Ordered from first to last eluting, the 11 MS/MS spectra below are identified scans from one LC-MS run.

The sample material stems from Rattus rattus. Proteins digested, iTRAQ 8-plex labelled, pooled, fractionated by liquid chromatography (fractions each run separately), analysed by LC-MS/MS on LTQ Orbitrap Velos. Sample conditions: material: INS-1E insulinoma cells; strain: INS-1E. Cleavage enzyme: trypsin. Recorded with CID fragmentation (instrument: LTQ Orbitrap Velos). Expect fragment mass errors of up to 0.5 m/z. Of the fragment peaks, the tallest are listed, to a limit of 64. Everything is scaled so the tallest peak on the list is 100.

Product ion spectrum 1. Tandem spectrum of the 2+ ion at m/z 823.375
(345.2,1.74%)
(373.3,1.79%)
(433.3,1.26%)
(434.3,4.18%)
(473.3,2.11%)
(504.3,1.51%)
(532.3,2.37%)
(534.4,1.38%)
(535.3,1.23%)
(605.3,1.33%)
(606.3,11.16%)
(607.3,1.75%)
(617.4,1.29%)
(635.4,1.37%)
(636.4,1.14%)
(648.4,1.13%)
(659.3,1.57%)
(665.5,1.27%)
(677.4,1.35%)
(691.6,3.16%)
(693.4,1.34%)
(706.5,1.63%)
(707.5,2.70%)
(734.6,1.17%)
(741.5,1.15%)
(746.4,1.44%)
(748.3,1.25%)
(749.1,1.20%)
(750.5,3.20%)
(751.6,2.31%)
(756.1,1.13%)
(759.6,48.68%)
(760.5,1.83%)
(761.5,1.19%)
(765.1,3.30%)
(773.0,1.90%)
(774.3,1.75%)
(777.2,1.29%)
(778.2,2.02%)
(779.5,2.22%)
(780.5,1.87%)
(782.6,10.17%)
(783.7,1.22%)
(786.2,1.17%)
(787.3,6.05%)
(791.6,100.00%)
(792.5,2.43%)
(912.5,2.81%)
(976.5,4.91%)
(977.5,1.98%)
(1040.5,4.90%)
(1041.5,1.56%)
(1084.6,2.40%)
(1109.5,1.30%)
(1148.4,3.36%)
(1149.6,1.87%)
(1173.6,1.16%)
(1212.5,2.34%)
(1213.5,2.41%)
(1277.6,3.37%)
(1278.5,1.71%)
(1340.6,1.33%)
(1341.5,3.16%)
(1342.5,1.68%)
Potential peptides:
1. [iTRAQ8plex]-EGDSM[Oxidation]M[Oxidation]GEQVAR | 90%
Theoretical neutral mass: 1644.7390 Da; Explained intensity: 9%
Fragment assignments: 606.3 = b3, 1040.5 = y9, 434.3 = b1, 1212.5 = y11, 607.3 = b3 M+1, 1041.5 = y9 M+1

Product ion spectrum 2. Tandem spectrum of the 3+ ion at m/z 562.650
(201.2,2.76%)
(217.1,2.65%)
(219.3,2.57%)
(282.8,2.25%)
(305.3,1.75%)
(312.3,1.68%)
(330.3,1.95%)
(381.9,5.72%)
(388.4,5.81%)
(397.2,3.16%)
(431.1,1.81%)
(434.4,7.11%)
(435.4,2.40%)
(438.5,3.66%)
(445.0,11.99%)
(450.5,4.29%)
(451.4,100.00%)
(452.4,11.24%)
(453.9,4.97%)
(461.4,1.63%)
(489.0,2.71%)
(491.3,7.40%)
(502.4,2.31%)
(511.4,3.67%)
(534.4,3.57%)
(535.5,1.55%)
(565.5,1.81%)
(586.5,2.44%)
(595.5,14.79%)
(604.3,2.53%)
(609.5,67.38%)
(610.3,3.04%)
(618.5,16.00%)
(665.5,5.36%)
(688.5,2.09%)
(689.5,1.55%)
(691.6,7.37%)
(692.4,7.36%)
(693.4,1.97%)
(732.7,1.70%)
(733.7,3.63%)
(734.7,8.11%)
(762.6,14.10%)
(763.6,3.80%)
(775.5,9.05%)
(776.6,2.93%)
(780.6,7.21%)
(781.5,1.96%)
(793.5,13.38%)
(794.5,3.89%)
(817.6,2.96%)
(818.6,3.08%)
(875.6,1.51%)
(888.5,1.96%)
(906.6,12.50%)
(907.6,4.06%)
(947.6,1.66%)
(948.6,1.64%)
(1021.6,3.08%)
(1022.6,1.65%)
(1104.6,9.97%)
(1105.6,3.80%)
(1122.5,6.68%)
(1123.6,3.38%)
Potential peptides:
1. [iTRAQ8plex]-EEETLDTIK[iTRAQ8plex] | 99%
Theoretical neutral mass: 1684.9345 Da; Explained intensity: 66%
Fragment assignments: 451.4 = y1, 609.5 = b8-H2O++, 762.6 = y4-H2O, 793.5 = b4, 906.6 = b5, 445.0 = b5-H2O++, 452.4 = y1 M+1, 1104.6 = b7-H2O, 775.5 = b4-H2O, 780.6 = y4, 1122.5 = b7, 388.4 = b4-H2O++, 665.5 = y3, 453.9 = b5++, 907.6 = b5 M+1, 794.5 = b4 M+1, 1105.6 = b7-H2O M+1, 511.4 = b6++, 1021.6 = b6, 776.6 = b4-H2O M+1, 502.4 = b6-H2O++, 781.5 = y4 M+1, 1022.6 = b6 M+1

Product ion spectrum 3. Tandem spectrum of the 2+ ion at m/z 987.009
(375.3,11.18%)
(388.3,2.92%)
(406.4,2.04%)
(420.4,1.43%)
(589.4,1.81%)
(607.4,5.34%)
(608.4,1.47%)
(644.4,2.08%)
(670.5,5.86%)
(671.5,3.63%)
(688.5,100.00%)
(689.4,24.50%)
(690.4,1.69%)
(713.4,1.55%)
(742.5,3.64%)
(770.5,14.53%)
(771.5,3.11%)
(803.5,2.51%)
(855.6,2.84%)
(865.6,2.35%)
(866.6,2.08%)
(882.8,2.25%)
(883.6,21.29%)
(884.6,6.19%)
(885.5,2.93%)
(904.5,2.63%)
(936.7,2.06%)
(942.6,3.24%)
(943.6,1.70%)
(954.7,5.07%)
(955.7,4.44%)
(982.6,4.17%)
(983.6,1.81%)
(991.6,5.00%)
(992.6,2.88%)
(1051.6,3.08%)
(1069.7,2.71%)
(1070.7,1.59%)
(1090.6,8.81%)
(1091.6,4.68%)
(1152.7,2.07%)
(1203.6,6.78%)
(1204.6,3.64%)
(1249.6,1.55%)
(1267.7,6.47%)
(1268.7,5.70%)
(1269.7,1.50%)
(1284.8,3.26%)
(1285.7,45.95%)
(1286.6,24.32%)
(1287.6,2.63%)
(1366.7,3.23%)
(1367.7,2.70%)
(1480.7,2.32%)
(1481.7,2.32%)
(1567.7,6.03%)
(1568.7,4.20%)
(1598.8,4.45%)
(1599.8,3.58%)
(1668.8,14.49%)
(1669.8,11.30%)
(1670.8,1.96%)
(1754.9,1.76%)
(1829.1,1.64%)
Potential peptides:
1. [iTRAQ8plex]-TSNYLVSTDPTDLSR | 99%
Theoretical neutral mass: 1972.0056 Da; Explained intensity: 83%
Fragment assignments: 688.5 = y6, 1285.7 = b9, 689.4 = y6 M+1, 1286.6 = b9 M+1, 883.6 = b5, 770.5 = b4, 375.3 = y3, 1090.6 = y10, 1203.6 = y11, 1267.7 = b9-H2O, 884.6 = b5 M+1, 1567.7 = y14, 670.5 = y6-H2O, 607.4 = b3, 954.7 = a6, 991.6 = y9, 1091.6 = y10 M+1, 1598.8 = b12, 1568.7 = y14 M+1, 982.6 = b6, 742.5 = a4, 1204.6 = y11 M+1, 1599.8 = b12 M+1, 1366.7 = y12, 771.5 = b4 M+1, 1051.6 = b7-H2O, 992.6 = y9 M+1, 855.6 = a5, 1069.7 = b7, 1367.7 = y12 M+1, 904.5 = y8, 803.5 = y7, 865.6 = b5-H2O, 1480.7 = y13, 1481.7 = y13 M+1, 1152.7 = b8-H2O, 406.4 = b1, 983.6 = b6 M+1, 589.4 = b3-H2O, 1070.7 = b7 M+1, 608.4 = b3 M+1

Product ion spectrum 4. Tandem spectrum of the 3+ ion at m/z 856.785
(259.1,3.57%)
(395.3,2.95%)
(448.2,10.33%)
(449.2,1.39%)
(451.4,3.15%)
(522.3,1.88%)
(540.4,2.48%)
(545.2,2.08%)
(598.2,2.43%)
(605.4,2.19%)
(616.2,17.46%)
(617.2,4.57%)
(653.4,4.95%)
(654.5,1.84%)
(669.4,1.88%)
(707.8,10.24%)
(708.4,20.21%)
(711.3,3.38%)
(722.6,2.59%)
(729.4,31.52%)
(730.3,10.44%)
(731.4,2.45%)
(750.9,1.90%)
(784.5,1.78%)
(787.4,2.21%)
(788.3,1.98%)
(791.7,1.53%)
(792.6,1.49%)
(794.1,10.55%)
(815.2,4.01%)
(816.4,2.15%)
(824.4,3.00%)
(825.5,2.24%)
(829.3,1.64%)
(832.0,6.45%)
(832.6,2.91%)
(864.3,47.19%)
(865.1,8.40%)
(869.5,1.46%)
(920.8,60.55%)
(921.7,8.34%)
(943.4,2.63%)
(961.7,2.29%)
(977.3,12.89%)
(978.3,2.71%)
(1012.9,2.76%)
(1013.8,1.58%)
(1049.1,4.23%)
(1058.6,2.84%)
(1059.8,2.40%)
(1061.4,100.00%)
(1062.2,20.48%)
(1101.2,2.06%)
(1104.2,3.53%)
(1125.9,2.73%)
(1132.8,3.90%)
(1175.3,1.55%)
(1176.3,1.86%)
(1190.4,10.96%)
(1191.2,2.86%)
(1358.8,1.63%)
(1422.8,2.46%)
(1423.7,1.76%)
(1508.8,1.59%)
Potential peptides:
1. [Acetyl]-M[Oxidation]EEPALLPGENIK[iTRAQ8plex]DM[Oxidation]AK[iTRAQ8plex] | 99%
Theoretical neutral mass: 2567.3436 Da; Explained intensity: 70%
Fragment assignments: 1061.4 = y14++, 920.8 = y11++, 864.3 = y10++, 729.4 = b6, 616.2 = b5, 977.3 = y12++, 1190.4 = y16++, 794.1 = y16+++, 730.3 = b6 M+1, 448.2 = b3, 707.8 = y14+++, 617.2 = b5 M+1, 711.3 = b6-H2O, 451.4 = y1, 824.4 = b7-H2O, 1012.9 = y13++, 1125.9 = y15++, 722.6 = y7++, 598.2 = b5-H2O, 545.2 = b4, 669.4 = y3, 449.2 = b3 M+1

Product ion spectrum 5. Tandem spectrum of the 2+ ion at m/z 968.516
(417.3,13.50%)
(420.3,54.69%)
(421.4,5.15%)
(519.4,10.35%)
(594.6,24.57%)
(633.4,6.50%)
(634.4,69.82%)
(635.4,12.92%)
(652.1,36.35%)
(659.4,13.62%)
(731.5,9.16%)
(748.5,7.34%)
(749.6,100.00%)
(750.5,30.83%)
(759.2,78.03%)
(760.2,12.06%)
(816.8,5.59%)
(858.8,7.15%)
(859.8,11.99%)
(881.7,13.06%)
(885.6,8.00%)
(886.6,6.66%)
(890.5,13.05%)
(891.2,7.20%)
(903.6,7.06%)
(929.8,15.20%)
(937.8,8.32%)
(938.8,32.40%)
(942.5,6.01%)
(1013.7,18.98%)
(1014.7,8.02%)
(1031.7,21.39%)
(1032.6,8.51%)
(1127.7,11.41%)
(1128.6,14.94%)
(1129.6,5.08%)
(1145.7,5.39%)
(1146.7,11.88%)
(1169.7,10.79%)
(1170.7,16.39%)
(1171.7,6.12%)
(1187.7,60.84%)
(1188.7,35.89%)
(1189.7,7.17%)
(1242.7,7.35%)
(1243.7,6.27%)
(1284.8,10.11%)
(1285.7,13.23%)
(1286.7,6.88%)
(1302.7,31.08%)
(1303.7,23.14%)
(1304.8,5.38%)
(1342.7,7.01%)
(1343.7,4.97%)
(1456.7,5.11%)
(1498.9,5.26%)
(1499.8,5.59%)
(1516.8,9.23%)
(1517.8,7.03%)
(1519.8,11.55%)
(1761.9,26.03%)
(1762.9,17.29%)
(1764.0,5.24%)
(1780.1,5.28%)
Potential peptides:
1. [iTRAQ8plex]-DVDDATLSRLELER | 99%
Theoretical neutral mass: 1935.0216 Da; Explained intensity: 72%
Fragment assignments: 749.6 = b4, 759.2 = y13++, 634.4 = b3, 1187.7 = y10, 420.3 = b1, 652.1 = y11++, 1188.7 = y10 M+1, 1302.7 = y11, 750.5 = b4 M+1, 1761.9 = b13, 594.6 = y10++, 1303.7 = y11 M+1, 1762.9 = b13 M+1, 1170.7 = y10-NH3, 659.4 = y5, 417.3 = y3, 1285.7 = y11-NH3, 881.7 = b13++, 635.4 = b3 M+1, 1519.8 = b11, 1169.7 = y10-H2O, 519.4 = b2, 1284.8 = y11-H2O, 1516.8 = y13, 731.5 = b4-H2O, 885.6 = y7-NH3, 903.6 = b6-H2O, 1517.8 = y13 M+1, 1286.7 = y11-NH3 M+1, 1171.7 = y10-NH3 M+1, 1499.8 = y13-NH3, 1498.9 = y13-H2O, 421.4 = b1 M+1

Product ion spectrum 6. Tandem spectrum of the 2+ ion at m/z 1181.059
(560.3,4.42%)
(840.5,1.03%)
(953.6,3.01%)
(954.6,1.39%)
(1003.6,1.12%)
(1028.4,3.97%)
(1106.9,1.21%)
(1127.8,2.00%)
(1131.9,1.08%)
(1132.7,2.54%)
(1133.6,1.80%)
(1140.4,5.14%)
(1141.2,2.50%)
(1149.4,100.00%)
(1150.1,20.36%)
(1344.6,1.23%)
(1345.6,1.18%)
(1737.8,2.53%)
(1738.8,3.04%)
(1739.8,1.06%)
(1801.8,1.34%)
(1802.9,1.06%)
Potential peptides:
1. [Acetyl]-AEISRIQYEM[Oxidation]EYTEGISQR | 90%
Theoretical neutral mass: 2360.0954 Da; Explained intensity: 11%
Fragment assignments: 560.3 = y5, 953.6 = y8, 1132.7 = b9, 1133.6 = b9 M+1, 954.6 = y8 M+1, 1801.8 = b14, 1003.6 = b8, 1802.9 = b14 M+1, 840.5 = b7

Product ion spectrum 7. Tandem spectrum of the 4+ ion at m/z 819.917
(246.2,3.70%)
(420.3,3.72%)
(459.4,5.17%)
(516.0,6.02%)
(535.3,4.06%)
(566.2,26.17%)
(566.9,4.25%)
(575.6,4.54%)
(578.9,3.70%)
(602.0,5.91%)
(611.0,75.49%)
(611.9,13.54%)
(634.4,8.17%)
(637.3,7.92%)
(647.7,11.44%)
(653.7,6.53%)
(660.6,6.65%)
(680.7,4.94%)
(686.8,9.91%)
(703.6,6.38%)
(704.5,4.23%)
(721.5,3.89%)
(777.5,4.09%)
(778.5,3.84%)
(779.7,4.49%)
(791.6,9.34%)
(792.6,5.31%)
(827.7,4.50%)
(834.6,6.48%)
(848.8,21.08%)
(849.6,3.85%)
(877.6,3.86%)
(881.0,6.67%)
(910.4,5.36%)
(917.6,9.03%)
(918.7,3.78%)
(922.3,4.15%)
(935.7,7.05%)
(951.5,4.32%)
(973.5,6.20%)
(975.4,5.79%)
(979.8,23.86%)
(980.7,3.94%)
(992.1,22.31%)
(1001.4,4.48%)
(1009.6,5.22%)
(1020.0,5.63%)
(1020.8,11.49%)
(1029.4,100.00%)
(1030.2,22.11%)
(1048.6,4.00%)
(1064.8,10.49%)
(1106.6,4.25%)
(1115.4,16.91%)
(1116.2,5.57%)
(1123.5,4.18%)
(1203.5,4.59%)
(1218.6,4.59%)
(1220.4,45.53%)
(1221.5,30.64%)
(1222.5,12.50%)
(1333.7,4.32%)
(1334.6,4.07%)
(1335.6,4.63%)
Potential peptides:
1. [iTRAQ8plex]-TEVSLTLTNK[iTRAQ8plex]FDVPGDENAEM[Oxidation]DAR | 99%
Theoretical neutral mass: 3275.6441 Da; Explained intensity: 58%
Fragment assignments: 1029.4 = b13++, 611.0 = y11++, 1220.4 = y11, 1221.5 = y11 M+1, 979.8 = b12++, 848.8 = b10++, 1115.4 = y17++, 1064.8 = y16++, 791.6 = y14++, 917.6 = b6-H2O, 634.4 = b3, 637.3 = y5, 935.7 = b6, 660.6 = y12++, 834.6 = b5, 1203.5 = y11-NH3, 951.5 = y8, 1123.5 = y10, 535.3 = b2, 721.5 = b4, 918.7 = b6-H2O M+1, 246.2 = y2

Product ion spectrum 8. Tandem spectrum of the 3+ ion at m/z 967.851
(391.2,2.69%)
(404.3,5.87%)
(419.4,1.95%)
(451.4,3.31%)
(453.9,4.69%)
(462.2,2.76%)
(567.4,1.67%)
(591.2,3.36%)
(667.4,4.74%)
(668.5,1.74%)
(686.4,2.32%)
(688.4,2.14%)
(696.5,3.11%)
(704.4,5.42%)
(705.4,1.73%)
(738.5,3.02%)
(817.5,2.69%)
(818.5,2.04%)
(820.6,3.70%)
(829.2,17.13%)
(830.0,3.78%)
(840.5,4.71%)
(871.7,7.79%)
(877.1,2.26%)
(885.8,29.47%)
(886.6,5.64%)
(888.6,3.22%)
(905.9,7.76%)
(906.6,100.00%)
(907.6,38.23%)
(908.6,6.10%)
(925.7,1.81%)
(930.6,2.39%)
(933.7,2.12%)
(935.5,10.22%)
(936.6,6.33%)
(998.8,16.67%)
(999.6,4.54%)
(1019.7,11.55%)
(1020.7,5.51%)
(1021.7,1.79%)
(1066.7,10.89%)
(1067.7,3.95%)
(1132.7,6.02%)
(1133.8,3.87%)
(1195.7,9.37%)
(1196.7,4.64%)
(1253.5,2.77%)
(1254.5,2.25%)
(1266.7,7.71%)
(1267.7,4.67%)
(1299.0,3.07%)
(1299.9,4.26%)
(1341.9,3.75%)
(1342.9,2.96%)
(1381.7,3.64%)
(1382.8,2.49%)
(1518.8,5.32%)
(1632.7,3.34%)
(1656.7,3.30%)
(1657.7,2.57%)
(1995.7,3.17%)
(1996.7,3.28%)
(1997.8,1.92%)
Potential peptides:
1. [iTRAQ8plex]-VYEGSILEADC[Carbamidomethyl]DILIPAASEK[iTRAQ8plex] | 99%
Theoretical neutral mass: 2900.5302 Da; Explained intensity: 74%
Fragment assignments: 906.6 = y6, 907.6 = y6 M+1, 885.8 = b13++, 829.2 = b12++, 998.8 = b15++, 1019.7 = y7, 1066.7 = b7, 935.5 = b6-H2O, 1195.7 = b8, 1266.7 = b9, 936.6 = b6-H2O M+1, 1132.7 = y8, 404.3 = b1, 1020.7 = y7 M+1, 667.4 = y3, 840.5 = b5, 453.9 = y6++, 1267.7 = b9 M+1, 1196.7 = b8 M+1, 1067.7 = b7 M+1, 1133.8 = y8 M+1, 1381.7 = b10, 451.4 = y1, 1656.7 = b12, 888.6 = y6-H2O, 696.5 = b3, 738.5 = y4, 1657.7 = b12 M+1, 1382.8 = b10 M+1, 567.4 = b2

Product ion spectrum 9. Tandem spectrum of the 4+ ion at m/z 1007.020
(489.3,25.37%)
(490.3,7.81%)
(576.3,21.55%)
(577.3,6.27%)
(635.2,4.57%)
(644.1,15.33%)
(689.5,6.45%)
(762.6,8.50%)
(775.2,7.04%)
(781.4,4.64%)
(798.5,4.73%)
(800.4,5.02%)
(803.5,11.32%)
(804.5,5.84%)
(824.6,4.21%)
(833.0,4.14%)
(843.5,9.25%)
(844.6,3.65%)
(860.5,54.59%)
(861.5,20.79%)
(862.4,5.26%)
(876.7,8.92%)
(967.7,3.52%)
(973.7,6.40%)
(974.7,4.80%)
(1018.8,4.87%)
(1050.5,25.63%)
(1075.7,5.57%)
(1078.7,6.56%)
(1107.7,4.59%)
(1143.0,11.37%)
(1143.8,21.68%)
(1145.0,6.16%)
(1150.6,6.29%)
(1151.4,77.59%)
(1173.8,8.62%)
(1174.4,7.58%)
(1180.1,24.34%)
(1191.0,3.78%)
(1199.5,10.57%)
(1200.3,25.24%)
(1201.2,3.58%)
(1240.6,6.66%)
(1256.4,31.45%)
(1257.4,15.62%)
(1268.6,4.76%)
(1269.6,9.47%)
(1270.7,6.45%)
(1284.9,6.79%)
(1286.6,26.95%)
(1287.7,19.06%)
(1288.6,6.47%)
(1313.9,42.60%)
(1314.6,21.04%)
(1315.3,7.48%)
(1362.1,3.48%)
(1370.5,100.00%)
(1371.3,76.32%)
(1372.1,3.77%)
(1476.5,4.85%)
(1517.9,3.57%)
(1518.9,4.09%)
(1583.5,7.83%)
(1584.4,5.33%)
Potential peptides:
1. [iTRAQ8plex]-EIGNC[Carbamidomethyl]TQITNLDLQHNELLDLPDTIGNLSSLNR | 90%
Theoretical neutral mass: 4024.0478 Da; Explained intensity: 51%
Fragment assignments: 1370.5 = b21++, 860.5 = y8, 1313.9 = b20++, 1256.4 = b19++, 1286.6 = y12, 489.3 = y4, 576.3 = y5, 861.5 = y8 M+1, 1287.7 = y12 M+1, 644.1 = y12++, 1143.0 = b17++, 803.5 = y7, 1199.5 = b18++, 1269.6 = y12-NH3, 843.5 = y8-NH3, 1583.5 = b25++, 490.3 = y4 M+1, 1078.7 = b16++, 689.5 = y6, 1270.7 = y12-NH3 M+1, 577.3 = y5 M+1, 804.5 = y7 M+1, 1268.6 = y12-H2O, 1107.7 = b7, 844.6 = y8-NH3 M+1, 1517.9 = b24-H2O++

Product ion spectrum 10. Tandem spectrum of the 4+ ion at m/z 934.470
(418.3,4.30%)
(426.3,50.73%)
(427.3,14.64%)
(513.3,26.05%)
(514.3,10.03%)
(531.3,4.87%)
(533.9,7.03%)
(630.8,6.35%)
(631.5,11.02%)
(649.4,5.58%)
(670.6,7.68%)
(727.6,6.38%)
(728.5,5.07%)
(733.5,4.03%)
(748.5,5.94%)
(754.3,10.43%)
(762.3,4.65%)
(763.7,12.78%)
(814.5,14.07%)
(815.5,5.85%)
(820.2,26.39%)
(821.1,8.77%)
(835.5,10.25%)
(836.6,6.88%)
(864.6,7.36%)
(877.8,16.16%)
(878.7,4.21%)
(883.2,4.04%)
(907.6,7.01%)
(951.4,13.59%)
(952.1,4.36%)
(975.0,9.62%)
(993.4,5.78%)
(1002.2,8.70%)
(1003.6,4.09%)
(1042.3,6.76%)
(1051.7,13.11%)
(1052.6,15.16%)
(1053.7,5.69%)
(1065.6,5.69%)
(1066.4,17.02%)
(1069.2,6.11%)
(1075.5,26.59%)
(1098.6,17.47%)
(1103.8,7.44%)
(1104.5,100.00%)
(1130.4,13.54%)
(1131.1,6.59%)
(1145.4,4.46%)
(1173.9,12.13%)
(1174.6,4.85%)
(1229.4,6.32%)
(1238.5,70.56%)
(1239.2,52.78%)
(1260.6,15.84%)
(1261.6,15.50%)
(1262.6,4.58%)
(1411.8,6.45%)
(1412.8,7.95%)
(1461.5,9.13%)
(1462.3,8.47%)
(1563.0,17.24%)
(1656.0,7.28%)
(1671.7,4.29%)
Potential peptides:
1. [iTRAQ8plex]-ILHTLLASGEDALDFTQESEPSYVSDVSPPGR | 99%
Theoretical neutral mass: 3733.8630 Da; Explained intensity: 45%
Fragment assignments: 1238.5 = b20++, 426.3 = y4, 820.2 = b13++, 513.3 = y5, 877.8 = b14++, 1260.6 = y12, 1261.6 = y12 M+1, 427.3 = y4 M+1, 814.5 = y8, 951.4 = b15++, 1130.4 = b18++, 763.7 = b12++, 1173.9 = b19++, 514.3 = y5 M+1, 1461.5 = b24++, 670.6 = b10++, 864.6 = b5-H2O, 533.9 = b7++, 1411.8 = b23++, 630.8 = y12++, 815.5 = y8 M+1, 1065.6 = b17++, 531.3 = b2, 418.3 = b1

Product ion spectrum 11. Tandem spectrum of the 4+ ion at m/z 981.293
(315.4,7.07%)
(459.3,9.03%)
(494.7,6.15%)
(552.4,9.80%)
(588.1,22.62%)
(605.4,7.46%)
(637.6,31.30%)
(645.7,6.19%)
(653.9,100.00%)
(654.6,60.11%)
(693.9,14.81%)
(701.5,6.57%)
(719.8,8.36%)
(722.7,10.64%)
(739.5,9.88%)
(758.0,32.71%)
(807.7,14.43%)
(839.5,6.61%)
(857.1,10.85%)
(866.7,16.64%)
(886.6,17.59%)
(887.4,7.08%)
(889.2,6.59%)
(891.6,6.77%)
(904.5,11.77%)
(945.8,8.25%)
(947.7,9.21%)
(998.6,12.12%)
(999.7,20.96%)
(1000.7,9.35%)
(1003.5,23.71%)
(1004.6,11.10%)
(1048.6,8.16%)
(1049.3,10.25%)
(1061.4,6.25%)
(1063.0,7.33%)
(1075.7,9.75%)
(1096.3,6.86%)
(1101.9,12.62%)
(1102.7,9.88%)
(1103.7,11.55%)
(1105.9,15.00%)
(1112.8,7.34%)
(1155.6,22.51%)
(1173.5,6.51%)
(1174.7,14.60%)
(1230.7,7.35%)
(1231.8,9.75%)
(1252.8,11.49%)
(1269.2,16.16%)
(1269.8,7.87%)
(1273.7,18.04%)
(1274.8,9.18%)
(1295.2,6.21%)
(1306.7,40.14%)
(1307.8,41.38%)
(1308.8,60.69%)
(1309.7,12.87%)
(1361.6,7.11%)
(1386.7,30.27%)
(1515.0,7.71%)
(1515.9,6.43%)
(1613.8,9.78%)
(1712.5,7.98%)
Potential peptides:
1. [iTRAQ8plex]-AGTATGQIVAVIGAVVDVQFDEGLPPILNALEVQGR | 99%
Theoretical neutral mass: 3921.1518 Da; Explained intensity: 64%
Fragment assignments: 653.9 = y12++, 1308.8 = b24++, 1307.8 = y12 M+1, 1306.7 = y12, 758.0 = b14++, 637.6 = b11++, 1386.7 = b12, 588.1 = b10++ or y5, 999.7 = y9, 1273.7 = b11, 886.6 = y8, 1269.2 = y24++, 1105.9 = y20++, 1174.7 = b10, 807.7 = b15++, 1101.9 = b20++, 998.6 = y18++, 1103.7 = b9, 857.1 = b16++, 722.7 = b13++, 552.4 = b9++, 1613.8 = b15, 1075.7 = a9, 1000.7 = y9 M+1, 1274.8 = b11 M+1, 459.3 = y4, 1515.0 = b14, 605.4 = b4, 1112.8 = y10, 887.4 = y8 M+1, 891.6 = b7, 701.5 = y6, 1515.9 = b14 M+1